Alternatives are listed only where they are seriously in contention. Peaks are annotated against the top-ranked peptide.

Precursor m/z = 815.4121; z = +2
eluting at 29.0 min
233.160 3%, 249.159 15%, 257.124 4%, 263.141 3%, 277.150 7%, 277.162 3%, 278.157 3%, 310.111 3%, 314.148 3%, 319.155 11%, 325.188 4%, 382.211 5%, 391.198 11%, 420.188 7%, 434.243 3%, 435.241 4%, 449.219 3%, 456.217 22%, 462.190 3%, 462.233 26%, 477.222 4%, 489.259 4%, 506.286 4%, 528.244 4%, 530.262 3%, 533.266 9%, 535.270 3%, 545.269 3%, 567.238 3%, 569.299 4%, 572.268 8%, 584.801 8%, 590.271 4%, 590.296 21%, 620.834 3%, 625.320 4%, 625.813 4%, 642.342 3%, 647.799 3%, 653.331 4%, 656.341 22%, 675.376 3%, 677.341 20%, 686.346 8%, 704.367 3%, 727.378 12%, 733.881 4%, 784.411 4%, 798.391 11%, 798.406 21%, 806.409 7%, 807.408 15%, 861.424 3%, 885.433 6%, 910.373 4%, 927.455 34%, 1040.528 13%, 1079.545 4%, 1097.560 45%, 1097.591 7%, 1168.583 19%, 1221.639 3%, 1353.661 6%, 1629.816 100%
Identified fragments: y3 319.155; y4 456.217; y5 569.299; y6 656.341; y7 727.378; y8 798.406; y9 927.455; y10 1040.528; y11 1097.560; y12 1168.583; y12++ 584.801; y14 1353.661; y14++ 677.341; y15++ 733.881; b2 277.150; b3 391.198; b4 462.233; b5 533.266; b6 590.296; y11-H2O 1079.545; y13-H2O 1221.639; b7-NH3 686.346; b9-H2O 885.433; a2 249.159; precursor-H2O++ 806.409; precursor 1629.816; internal NAA 257.124; internal HGD 310.111
Likeliest peptide: YLNAAGIEAASIHGDK
Assignment confidence: secure, 99%
Mods: none
Molecular formula: C71H112N20O24
Error: -3.8 ppm
Bonds covered: 13 of 15
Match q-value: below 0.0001
From protein: DEAD-box ATP-dependent RNA helicase RhpA (CCNA_00878, A0A0H3C5T6)
Location: 264-279
Residues whose order the peaks leave open: G14-K16

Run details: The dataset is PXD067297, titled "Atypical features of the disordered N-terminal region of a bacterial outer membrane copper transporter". The specimen is from Caulobacter vibrioides NA1000. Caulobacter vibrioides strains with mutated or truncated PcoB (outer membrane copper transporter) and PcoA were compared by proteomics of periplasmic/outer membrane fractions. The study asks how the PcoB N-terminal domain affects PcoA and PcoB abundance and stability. Experimental condition: strain: NA1000; medium: PYE. The protease used was trypsin. The mass spectrometer was timsTOF Pro.